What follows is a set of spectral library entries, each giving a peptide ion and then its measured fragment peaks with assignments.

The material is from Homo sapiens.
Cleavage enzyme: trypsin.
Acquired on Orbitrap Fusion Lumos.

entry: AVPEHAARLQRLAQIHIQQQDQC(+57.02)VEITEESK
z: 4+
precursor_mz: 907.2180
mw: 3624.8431
mz_array: [110.071, 129.102, 143.118, 171.112, 234.145, 345.176, 363.186, 492.229, 531.974, 532.307, 541.304, 584.674, 589.009, 593.279, 598.006, 598.340, 621.686, 664.704, 669.057, 678.386, 678.722, 698.407, 706.363, 721.074, 742.930, 745.403, 762.922, 764.096, 771.435, 788.083, 802.100, 811.455, 813.982, 827.979, 835.401, 860.687, 864.943, 867.993, 868.126, 882.509, 889.133, 896.510, 898.466, 902.965, 903.213, 903.465, 932.527, 934.471, 939.054, 953.050, 974.172, 996.061, 1017.084, 1060.584, 1081.610, 1094.503, 1117.594, 1145.132, 1147.246, 1152.919, 1202.651, 1266.680, 1337.598, 1461.760]
intensity_array: [170, 135, 558, 161, 411, 195, 115, 255, 129, 231, 237, 172, 117, 704, 214, 313, 205, 197, 121, 185, 325, 112, 335, 190, 259, 361, 147, 327, 217, 212, 410, 407, 344, 495, 461, 263, 273, 284, 226, 226, 267, 999, 291, 389, 635, 578, 256, 292, 535, 647, 142, 133, 387, 151, 211, 341, 285, 119, 290, 244, 275, 122, 155, 118]
ion: ["imm H", "y1-H2O", "a2", "b2", "y2", "y3-H2O", "y3", "y4", null, null, null, null, null, "y5", "b16(3+)", "b16(3+) M+1", null, null, null, "b18(3+)", "b18(3+) M+1", "b13-H2O(2+)", "y6", "b19(3+)", null, null, "b14-NH3(2+)", null, "b14(2+)", null, "b21(3+)", null, null, "b15(2+)", "y7", null, null, null, null, null, null, "b16(2+)", null, "p-NH3(4+)", "p-NH3(4+) M+1", "p-NH3(4+) M+2", null, "y8", null, "b17(2+)", "b25(3+)", null, "b18(2+)", null, null, "y9", null, "b20(2+)", null, null, "b21(2+)", "b22(2+)", "y11", null]
Assignment confidence: 99%